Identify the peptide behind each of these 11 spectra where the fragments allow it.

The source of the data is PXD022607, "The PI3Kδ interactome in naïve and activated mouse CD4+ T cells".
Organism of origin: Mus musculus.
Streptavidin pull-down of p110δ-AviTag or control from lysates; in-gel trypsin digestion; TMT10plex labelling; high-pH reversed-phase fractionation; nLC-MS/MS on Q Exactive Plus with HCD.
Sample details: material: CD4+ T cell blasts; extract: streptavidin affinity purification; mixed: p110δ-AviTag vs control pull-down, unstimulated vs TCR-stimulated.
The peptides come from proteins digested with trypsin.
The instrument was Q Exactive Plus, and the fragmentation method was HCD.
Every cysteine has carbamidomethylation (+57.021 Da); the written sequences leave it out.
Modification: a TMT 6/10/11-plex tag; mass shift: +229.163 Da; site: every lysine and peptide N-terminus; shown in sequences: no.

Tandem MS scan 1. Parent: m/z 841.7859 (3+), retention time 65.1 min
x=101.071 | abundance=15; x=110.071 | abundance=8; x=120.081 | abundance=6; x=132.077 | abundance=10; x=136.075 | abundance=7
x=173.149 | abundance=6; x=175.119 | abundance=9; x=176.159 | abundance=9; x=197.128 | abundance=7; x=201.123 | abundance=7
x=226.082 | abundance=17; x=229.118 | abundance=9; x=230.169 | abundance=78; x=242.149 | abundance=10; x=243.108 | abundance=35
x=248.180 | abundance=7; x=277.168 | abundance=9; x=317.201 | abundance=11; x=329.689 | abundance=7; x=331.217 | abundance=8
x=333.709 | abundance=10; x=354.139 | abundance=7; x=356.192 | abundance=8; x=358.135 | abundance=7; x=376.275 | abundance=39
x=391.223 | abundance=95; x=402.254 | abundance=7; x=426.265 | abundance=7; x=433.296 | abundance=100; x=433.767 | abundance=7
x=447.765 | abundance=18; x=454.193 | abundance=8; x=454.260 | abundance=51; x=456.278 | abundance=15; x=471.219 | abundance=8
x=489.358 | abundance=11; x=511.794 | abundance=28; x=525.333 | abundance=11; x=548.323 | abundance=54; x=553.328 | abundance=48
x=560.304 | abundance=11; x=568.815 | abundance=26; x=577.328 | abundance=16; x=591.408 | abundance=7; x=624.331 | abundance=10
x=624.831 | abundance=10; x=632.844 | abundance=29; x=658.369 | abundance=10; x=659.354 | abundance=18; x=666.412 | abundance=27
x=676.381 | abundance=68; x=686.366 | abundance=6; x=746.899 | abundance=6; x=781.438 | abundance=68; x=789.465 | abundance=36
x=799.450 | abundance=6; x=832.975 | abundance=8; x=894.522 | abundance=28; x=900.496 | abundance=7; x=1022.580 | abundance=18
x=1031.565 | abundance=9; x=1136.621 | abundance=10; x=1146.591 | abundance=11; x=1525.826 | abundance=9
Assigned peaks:
* 433.296 = y2
* 391.223 = b5²⁺
* 230.169 = whole tag
* 781.438 = b5
* 676.381 = y4
* 548.323 = y3
* 454.260 = b2
* 553.328 = b3
* 376.275 = y1
* 789.465 = y5
* 243.108 = internal-QN
* 632.844 = b9²⁺
* 894.522 = b6
* 511.794 = b7²⁺
* 666.412 = b4
* 568.815 = b8²⁺
* 659.354 = y4-NH3
* 1022.580 = b7
* 447.765 = b6²⁺
* 101.071 = imm. Q
* 317.201 = b1
* 1146.591 = y8
* 525.333 = a3
* 560.304 = b8-NH3²⁺
* 658.369 = y4-H2O
* 242.149 = internal-LQ
* 624.831 = b9-NH3²⁺ isotope
* 1136.621 = b8
* 624.331 = b9-NH3²⁺
* 333.709 = b4²⁺
* 229.118 = internal-LD
* 277.168 = b3²⁺
* 1031.565 = y7
* 471.219 = internal-DLQN
* 110.071 = imm. H
* 356.192 = internal-LQN
* 201.123 = internal-LD-CO
* 426.265 = a2
* 900.496 = y6-NH3
* 358.135 = internal-DNQ
* 746.899 = b11²⁺
Putative peptide: SHVLDLQNQLDNQIQN[Deamidated]GK
Confidence: very strong, 99%
Next best: none close
Chemical formula: C102[13C]8H181N29[15N]2O36; Mass error: -5.4 ppm; Precursor neutral mass: 2522.336 Da; Residues the ladder does not order: N12-Q13

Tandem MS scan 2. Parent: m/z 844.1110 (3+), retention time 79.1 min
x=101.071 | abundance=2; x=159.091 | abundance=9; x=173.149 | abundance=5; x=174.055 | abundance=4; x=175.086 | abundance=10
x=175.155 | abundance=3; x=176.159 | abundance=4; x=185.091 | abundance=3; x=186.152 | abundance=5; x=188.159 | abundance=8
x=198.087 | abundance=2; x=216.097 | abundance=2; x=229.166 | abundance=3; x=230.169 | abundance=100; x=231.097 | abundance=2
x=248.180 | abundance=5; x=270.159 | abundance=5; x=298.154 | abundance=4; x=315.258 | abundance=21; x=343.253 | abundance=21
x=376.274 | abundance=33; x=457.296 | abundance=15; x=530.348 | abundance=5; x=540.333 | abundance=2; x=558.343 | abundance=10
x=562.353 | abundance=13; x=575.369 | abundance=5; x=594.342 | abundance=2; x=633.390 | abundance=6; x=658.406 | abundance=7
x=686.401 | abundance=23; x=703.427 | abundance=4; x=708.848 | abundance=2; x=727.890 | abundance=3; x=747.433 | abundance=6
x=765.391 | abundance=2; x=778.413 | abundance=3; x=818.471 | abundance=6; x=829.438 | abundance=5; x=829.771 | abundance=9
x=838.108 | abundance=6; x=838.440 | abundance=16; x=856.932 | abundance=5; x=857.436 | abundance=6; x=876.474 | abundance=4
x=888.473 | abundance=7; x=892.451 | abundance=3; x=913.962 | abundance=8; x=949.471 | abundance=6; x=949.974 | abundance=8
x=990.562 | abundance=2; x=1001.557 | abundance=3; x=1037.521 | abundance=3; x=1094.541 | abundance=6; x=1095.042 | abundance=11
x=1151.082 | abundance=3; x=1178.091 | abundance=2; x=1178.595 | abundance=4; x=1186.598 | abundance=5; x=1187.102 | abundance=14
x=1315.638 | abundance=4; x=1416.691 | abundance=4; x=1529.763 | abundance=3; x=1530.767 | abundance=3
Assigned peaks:
* 230.169 = whole tag
* 376.274 = y1
* 686.401 = b4
* 343.253 = b1
* 315.258 = a1
* 838.440 = prec-H2O³⁺ isotope
* 457.296 = b2
* 562.353 = y2
* 1095.042 = y17²⁺ isotope
* 558.343 = b3
* 159.091 = imm. W
* 658.406 = a4
* 1094.541 = y17²⁺
* 838.108 = prec-H2O³⁺
* 818.471 = y5
* 633.390 = y3
* 747.433 = y4
* 530.348 = a3
* 101.071 = imm. Q
* 198.087 = internal-NT-H2O
* 216.097 = internal-NT
* 540.333 = b3-H2O
Putative peptide: INTQWLLTSGTTEANAWK, carrying a potassium ion in place of a proton (+37.956 Da) at an undetermined site
Confidence: strong, 90%
Next best: none close
Precursor neutral mass: 2529.311 Da

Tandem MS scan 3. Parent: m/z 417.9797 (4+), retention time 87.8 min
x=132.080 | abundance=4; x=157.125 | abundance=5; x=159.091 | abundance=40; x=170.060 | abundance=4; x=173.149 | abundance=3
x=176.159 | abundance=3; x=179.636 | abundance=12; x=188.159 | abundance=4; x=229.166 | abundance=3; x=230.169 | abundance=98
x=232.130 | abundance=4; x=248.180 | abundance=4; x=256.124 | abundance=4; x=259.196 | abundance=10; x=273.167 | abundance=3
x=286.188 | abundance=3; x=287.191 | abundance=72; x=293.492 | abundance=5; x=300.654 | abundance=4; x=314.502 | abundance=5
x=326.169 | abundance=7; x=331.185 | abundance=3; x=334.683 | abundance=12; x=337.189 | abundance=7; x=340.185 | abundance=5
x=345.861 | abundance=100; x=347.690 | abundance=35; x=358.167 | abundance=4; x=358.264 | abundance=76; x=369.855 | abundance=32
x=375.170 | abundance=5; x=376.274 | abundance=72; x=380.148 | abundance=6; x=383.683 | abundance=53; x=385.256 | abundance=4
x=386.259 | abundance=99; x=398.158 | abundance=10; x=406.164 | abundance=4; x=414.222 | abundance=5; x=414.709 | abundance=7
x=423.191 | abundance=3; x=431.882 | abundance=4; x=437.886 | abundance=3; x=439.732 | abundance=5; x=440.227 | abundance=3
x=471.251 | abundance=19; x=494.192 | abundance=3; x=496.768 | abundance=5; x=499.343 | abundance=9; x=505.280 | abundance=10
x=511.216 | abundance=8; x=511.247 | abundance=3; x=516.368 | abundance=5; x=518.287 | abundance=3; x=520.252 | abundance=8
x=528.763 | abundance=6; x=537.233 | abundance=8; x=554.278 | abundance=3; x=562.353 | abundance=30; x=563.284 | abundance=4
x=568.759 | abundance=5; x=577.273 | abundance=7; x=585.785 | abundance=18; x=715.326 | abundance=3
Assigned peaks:
* 386.259 = b2
* 230.169 = whole tag
* 358.264 = a2
* 376.274 = y1
* 287.191 = b1
* 159.091 = imm. W
* 562.353 = y2
* 471.251 = y5²⁺
* 585.785 = y7²⁺
* 259.196 = a1
* 499.343 = b3
* 520.252 = y6-NH3²⁺
* 577.273 = y7-NH3²⁺
* 414.709 = y4²⁺
* 528.763 = y6²⁺
* 380.148 = internal-ILD[Cation:Ca]
* 358.167 = y3²⁺
* 273.167 = y2-NH3²⁺
* 715.326 = y3
Putative peptide: GVINDILDWK plus a calcium ion in place of two protons (+37.947 Da), site not determined
Confidence: strong, 90%
Next best: none close
Precursor neutral mass: 1667.890 Da

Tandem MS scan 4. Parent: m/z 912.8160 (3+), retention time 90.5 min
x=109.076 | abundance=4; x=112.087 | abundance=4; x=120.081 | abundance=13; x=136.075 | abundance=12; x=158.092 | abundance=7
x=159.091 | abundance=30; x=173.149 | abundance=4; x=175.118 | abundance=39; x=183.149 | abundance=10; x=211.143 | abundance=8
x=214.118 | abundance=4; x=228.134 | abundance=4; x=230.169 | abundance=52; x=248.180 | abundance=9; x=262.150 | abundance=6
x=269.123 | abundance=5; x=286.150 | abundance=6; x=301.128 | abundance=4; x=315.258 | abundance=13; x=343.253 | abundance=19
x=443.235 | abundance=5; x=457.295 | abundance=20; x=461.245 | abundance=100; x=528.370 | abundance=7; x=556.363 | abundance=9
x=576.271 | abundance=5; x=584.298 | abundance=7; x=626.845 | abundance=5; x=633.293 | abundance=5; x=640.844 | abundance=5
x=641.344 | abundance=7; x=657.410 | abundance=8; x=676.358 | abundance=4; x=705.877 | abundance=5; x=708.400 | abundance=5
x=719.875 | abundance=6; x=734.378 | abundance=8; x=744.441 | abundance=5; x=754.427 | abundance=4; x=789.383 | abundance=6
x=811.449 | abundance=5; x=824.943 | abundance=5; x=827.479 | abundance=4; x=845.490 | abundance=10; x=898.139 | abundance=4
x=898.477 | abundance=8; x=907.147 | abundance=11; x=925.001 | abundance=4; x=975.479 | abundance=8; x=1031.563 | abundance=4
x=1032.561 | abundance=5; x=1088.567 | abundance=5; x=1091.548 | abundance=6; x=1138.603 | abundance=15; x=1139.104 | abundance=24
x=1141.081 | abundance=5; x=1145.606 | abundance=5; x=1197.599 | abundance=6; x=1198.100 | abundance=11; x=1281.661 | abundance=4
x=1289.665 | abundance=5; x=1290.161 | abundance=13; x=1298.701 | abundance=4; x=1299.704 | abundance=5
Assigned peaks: no assignments
Putative peptide: none found
Precursor neutral mass: 2735.426 Da

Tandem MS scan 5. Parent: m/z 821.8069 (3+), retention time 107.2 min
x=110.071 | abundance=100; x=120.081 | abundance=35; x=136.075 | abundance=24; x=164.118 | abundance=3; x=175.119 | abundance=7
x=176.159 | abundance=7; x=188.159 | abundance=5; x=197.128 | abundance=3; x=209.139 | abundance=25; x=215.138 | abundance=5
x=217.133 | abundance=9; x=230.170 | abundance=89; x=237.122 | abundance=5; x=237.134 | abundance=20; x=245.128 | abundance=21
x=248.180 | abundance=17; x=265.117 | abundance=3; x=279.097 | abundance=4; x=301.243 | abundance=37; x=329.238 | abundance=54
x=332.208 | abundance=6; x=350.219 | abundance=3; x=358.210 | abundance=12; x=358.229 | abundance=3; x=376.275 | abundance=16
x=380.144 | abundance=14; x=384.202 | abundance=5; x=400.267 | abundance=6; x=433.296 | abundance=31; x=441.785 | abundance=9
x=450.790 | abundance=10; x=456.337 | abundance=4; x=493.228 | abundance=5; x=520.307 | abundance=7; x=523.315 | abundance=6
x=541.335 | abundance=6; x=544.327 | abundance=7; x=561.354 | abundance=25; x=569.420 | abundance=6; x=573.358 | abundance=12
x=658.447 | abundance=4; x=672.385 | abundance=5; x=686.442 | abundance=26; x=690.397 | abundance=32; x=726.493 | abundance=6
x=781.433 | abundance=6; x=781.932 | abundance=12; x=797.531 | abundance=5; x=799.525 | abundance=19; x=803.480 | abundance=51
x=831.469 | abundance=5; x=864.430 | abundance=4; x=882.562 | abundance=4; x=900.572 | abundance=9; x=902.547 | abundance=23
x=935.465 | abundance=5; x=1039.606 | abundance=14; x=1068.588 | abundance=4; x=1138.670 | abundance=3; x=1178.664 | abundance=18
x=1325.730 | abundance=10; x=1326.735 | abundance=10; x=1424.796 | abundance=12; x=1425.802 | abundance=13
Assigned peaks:
* 110.071 = imm. H
* 230.170 = whole tag
* 329.238 = b1
* 803.480 = y5
* 301.243 = a1
* 120.081 = imm. F
* 690.397 = y4
* 433.296 = y2
* 686.442 = b4
* 561.354 = y3
* 209.139 = internal-VH-CO
* 136.075 = imm. Y
* 902.547 = y6
* 245.128 = internal-PF
* 237.134 = internal-VH
* 799.525 = b5
* 1178.664 = b8
* 376.275 = y1
* 1039.606 = y7
* 380.144 = internal-TYD
* 1425.802 = b10 isotope
* 573.358 = b3
* 358.210 = internal-PFI
* 1424.796 = b10
* 1326.735 = b9 isotope
* 1325.730 = b9
* 900.572 = b6
* 217.133 = internal-PF-CO
* 520.307 = y7²⁺
* 544.327 = y3-NH3
* 781.433 = b11²⁺
* 672.385 = y4-H2O
* 215.138 = internal-LT
* 384.202 = internal-FVH
* 493.228 = internal-LTYD
* 237.122 = internal-TY-CO
* 279.097 = internal-YD
* 658.447 = a4
* 882.562 = b6-H2O
* 350.219 = internal-HVI
* 265.117 = internal-TY
* 197.128 = internal-LT-H2O
* 1138.670 = y8
Putative peptide: VPFILTYDFVHVIQ[Deamidated]QGK
Confidence: very strong, 99%
Next best: none close
Chemical formula: C113[13C]8H185N23[15N]2O29; Mass error: +0.4 ppm; Precursor neutral mass: 2462.399 Da; Residues the ladder does not order: P2-F3, Y7-D8

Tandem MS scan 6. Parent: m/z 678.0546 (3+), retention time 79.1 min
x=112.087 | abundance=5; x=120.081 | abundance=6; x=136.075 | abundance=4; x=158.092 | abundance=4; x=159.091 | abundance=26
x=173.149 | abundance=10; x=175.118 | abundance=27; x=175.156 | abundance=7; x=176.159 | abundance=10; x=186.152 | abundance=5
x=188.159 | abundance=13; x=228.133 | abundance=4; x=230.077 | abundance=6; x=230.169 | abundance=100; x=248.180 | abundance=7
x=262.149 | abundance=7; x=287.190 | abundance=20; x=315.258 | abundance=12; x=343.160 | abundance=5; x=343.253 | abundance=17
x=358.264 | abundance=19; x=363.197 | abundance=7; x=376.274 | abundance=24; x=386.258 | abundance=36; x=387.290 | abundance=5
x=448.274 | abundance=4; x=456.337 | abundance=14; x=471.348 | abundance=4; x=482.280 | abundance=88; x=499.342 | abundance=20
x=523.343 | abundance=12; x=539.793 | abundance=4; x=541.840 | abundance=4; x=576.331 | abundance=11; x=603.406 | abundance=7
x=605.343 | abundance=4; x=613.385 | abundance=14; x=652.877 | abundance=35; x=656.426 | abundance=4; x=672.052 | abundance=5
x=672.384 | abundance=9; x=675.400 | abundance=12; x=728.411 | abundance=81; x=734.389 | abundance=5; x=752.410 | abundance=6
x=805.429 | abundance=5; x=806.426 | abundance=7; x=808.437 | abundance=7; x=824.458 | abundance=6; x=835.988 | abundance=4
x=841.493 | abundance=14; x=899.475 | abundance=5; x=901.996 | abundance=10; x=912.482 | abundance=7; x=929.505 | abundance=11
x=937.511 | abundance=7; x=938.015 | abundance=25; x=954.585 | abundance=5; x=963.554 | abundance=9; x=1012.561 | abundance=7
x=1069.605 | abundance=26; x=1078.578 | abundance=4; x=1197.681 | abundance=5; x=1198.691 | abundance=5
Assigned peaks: no assignments
Putative peptide: no peptide assigned
Precursor neutral mass: 2031.142 Da

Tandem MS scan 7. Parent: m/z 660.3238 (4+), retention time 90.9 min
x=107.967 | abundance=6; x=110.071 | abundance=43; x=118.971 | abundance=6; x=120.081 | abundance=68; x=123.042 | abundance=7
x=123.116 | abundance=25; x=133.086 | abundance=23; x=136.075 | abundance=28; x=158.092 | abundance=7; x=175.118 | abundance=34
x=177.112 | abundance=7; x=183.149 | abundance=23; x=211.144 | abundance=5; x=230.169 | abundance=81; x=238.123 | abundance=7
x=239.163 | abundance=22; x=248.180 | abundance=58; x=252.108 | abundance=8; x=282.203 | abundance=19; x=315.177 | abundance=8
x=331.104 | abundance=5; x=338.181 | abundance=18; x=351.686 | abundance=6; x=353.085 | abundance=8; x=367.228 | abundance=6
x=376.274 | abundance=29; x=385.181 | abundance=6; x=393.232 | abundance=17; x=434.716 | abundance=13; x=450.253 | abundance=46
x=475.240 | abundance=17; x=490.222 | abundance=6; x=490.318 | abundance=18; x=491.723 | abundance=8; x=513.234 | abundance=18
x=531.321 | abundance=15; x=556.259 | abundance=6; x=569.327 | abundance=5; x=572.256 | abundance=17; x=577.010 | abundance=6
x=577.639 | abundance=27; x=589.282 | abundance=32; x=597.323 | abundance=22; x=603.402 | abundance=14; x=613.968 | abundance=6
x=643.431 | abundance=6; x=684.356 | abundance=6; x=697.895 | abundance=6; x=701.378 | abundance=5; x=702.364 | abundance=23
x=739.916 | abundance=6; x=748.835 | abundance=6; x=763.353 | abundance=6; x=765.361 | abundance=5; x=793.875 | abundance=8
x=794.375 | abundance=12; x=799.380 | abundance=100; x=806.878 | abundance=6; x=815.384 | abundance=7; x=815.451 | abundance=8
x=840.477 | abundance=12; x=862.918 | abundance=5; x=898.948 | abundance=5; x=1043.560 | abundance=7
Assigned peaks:
* 799.380 = b5
* 230.169 = whole tag
* 120.081 = imm. F
* 450.253 = b2
* 110.071 = imm. H
* 175.118 = y1
* 589.282 = y4
* 136.075 = imm. Y
* 702.364 = y5
* 183.149 = internal-PL-CO
* 597.323 = b3
* 338.181 = y2
* 475.240 = y3
* 572.256 = y4-NH3
* 393.232 = b1
* 491.723 = y7²⁺
* 815.451 = y6
* 252.108 = internal-NH
* 158.092 = y1-NH3
* 815.384 = y13²⁺
* 238.123 = y3²⁺
* 613.968 = y15³⁺
* 351.686 = y5²⁺
* 806.878 = y13-NH3²⁺
* 684.356 = b4
* 862.918 = y14-H2O²⁺
* 211.144 = internal-PL
* 569.327 = a3
Putative peptide: YGFSDPLTFNSVVELINHYR with a calcium ion in place of two protons (+37.947 Da); the site is not settled
Confidence: strong, 90%
Next best: none close
Precursor neutral mass: 2637.266 Da

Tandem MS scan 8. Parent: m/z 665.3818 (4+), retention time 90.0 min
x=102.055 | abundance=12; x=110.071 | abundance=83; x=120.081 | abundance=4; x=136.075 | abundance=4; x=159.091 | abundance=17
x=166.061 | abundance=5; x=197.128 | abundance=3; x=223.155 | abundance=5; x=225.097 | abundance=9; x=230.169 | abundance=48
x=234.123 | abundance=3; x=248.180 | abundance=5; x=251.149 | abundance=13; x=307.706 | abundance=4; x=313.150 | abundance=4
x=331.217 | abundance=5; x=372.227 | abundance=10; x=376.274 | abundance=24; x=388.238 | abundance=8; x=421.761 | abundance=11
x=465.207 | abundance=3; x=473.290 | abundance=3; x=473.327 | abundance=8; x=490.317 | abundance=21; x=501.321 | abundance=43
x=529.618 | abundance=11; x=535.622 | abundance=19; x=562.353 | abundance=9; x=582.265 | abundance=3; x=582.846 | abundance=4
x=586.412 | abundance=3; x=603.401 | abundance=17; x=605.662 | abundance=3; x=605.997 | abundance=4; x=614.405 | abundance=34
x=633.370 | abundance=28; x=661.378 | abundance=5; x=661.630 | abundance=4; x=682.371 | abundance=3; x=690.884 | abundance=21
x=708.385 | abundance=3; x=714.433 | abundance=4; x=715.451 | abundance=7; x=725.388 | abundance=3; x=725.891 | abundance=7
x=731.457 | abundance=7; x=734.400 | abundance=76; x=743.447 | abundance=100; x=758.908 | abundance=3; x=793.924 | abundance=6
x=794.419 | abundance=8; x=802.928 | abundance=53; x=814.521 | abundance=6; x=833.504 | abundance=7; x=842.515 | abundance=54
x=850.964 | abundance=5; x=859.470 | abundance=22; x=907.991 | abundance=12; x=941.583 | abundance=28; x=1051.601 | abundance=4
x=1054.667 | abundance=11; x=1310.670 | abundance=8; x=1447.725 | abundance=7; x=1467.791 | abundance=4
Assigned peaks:
* 743.447 = b5
* 110.071 = imm. H
* 734.400 = y11²⁺
* 842.515 = b6
* 802.928 = y12²⁺
* 230.169 = whole tag
* 501.321 = b3
* 614.405 = b4
* 941.583 = b7
* 376.274 = y1
* 859.470 = y13²⁺
* 490.317 = y2
* 690.884 = y10²⁺
* 535.622 = y12³⁺
* 603.401 = y3
* 251.149 = internal-LH
* 907.991 = b15²⁺
* 102.055 = imm. E
* 1054.667 = b8
* 225.097 = internal-HS
* 473.327 = a3
* 388.238 = b2
* 794.419 = y12-NH3²⁺
* 715.451 = a5
* 731.457 = y4
* 725.891 = y11-NH3²⁺
* 793.924 = y12-H2O²⁺
* 814.521 = a6
* 223.155 = internal-LH-CO
* 850.964 = b14²⁺
* 331.217 = b1
* 1467.791 = y11
* 714.433 = y4-NH3
* 682.371 = y16³⁺
* 586.412 = a4
* 473.290 = y2-NH3
* 708.385 = b11²⁺
* 725.388 = y11-H2O²⁺
* 758.908 = b12²⁺
Putative peptide: TGLIEVVLHSDTIANIQLNK plus a sodium ion in place of a proton (+21.982 Da), site not determined
Confidence: strong, 90%
Next best: none close
Precursor neutral mass: 2657.498 Da

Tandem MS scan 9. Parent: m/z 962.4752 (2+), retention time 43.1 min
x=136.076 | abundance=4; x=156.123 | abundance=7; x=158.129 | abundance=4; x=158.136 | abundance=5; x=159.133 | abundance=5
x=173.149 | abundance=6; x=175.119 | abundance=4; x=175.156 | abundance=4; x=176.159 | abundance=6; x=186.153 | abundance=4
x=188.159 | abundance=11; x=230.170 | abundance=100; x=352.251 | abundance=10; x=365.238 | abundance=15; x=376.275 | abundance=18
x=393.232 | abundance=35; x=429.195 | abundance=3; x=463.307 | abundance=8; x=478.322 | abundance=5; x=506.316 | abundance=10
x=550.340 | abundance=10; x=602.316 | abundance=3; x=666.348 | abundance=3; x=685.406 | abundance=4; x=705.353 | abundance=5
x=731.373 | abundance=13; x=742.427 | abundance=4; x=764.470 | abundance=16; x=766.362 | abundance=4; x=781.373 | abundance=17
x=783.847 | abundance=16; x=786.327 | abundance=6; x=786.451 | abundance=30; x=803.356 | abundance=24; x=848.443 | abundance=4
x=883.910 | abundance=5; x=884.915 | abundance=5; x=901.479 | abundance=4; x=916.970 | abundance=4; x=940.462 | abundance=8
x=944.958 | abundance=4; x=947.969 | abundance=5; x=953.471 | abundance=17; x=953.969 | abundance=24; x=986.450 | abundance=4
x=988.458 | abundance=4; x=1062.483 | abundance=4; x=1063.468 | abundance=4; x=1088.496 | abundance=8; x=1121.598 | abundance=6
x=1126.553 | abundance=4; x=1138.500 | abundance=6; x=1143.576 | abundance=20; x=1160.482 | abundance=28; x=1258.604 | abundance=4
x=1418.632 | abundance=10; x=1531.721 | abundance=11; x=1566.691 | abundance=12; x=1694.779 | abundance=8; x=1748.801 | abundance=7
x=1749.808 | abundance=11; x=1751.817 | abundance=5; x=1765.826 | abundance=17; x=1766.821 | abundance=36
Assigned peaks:
* 230.170 = whole tag
* 393.232 = b1
* 1160.482 = b7
* 953.969 = prec-NH3²⁺
* 1143.576 = y8
* 376.275 = y1
* 953.471 = prec-H2O²⁺
* 781.373 = b4
* 764.470 = y5
* 365.238 = a1
* 1531.721 = y11
* 506.316 = b2
* 550.340 = y3
* 1418.632 = y10
* 463.307 = y2
* 478.322 = a2
* 1258.604 = y9
* 136.076 = imm. Y
* 1126.553 = y8-NH3
* 901.479 = y6
* 766.362 = y11²⁺
* 666.348 = b3
Putative peptide: YICDNQDTISSK, carrying a sodium ion in place of a proton (+21.982 Da) at an undetermined site
Confidence: strong, 90%
Next best: none close
Precursor neutral mass: 1922.936 Da

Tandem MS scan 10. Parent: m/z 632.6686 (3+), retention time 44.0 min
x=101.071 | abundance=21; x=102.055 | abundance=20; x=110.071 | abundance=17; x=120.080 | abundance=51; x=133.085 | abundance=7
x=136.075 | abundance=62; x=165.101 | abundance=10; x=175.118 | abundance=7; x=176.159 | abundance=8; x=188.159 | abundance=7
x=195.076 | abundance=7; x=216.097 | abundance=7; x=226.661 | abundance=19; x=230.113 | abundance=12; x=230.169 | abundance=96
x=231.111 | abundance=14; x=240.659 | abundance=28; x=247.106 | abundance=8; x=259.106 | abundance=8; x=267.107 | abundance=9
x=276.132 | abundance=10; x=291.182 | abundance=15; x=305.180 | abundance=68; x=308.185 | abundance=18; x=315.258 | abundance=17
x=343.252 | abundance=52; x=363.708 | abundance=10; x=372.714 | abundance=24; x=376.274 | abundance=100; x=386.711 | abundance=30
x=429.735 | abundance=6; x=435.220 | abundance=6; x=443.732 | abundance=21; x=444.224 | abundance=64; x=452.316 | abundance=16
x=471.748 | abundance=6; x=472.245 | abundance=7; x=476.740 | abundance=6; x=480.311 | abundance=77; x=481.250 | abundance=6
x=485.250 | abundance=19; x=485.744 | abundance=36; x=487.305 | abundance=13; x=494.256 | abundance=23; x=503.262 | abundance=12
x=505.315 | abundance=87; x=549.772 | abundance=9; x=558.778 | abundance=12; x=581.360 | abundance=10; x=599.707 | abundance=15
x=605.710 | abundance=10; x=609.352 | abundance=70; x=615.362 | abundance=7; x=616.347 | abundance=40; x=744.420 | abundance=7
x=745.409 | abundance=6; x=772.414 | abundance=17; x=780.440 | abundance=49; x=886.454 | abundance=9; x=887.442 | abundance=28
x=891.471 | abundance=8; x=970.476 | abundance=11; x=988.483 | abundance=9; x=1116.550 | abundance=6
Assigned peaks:
* 376.274 = y1
* 230.169 = whole tag
* 505.315 = y2
* 480.311 = b2
* 609.352 = b3
* 305.180 = b3²⁺
* 444.224 = b5²⁺
* 136.075 = imm. Y
* 343.252 = b1
* 120.080 = imm. F
* 780.440 = y4
* 616.347 = y3-NH3
* 485.744 = b6-H2O²⁺
* 386.711 = b4²⁺
* 240.659 = b2²⁺
* 887.442 = b5
* 101.071 = imm. Q
* 102.055 = imm. E
* 308.185 = y3-H2O²⁺
* 110.071 = imm. H
* 772.414 = b4
* 315.258 = a1
* 452.316 = a2
* 487.305 = y2-H2O
* 230.113 = internal-TQ
* 558.778 = b7²⁺
* 970.476 = b6-H2O
* 581.360 = a3
* 276.132 = internal-QF
* 549.772 = b7-H2O²⁺
* 267.107 = internal-HE
* 988.483 = b6
* 891.471 = y5-NH3
* 744.420 = a4
* 615.362 = y3-H2O
* 1116.550 = b7
* 435.220 = b5-H2O²⁺
Putative peptide: LHEYN[Deamidated]TQFQEK
Confidence: moderate, 80%
Next best: LHEYNTQ[Deamidated]FQEK (very weak, 15%)
The peaks do not settle the modification site.
Precursor neutral mass: 1894.984 Da

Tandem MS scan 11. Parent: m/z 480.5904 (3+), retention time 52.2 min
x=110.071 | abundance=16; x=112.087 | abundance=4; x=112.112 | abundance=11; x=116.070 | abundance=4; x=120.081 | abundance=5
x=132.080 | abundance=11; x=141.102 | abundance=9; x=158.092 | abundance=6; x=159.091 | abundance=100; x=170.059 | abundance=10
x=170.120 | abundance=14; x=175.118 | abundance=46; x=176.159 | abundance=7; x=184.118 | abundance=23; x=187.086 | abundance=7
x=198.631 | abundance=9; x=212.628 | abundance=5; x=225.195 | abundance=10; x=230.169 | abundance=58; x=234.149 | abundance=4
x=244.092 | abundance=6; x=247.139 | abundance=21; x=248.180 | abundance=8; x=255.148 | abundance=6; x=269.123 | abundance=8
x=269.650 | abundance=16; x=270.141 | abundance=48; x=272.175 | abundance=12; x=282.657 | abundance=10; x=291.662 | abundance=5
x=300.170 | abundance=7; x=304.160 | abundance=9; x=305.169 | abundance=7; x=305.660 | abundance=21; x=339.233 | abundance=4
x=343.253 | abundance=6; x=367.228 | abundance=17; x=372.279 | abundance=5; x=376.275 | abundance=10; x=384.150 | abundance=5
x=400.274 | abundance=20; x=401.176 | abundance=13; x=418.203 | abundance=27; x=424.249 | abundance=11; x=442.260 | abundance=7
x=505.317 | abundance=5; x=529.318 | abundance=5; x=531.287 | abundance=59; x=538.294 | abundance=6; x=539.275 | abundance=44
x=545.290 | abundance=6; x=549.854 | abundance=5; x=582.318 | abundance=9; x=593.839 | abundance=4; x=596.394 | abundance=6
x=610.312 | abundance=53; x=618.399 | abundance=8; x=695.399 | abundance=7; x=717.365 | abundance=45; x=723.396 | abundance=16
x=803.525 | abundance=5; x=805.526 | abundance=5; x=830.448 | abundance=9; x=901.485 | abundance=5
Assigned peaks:
* 159.091 = imm. W
* 531.287 = y4
* 230.169 = whole tag
* 610.312 = b4
* 270.141 = b3²⁺
* 175.118 = y1
* 717.365 = y5
* 539.275 = b3
* 418.203 = y3
* 184.118 = b1²⁺
* 305.660 = b4²⁺
* 367.228 = b1
* 110.071 = imm. H
* 723.396 = b5
* 401.176 = y3-NH3
* 272.175 = internal-LW-CO
* 424.249 = b2
* 830.448 = y6
* 304.160 = y2
* 582.318 = a4
* 300.170 = internal-LW
* 695.399 = a5
* 158.092 = y1-NH3
* 244.092 = internal-NE
* 212.628 = b2²⁺
* 901.485 = y7
* 339.233 = a1
* 112.087 = imm. R-NH3
Putative peptide: HGN[Deamidated]ALWLNER
Confidence: very strong, 99%
Next best: none close
Chemical formula: C61[13C]4H99N18[15N]O18; Mass error: -1.8 ppm; Precursor neutral mass: 1438.749 Da; Residues the ladder does not order: none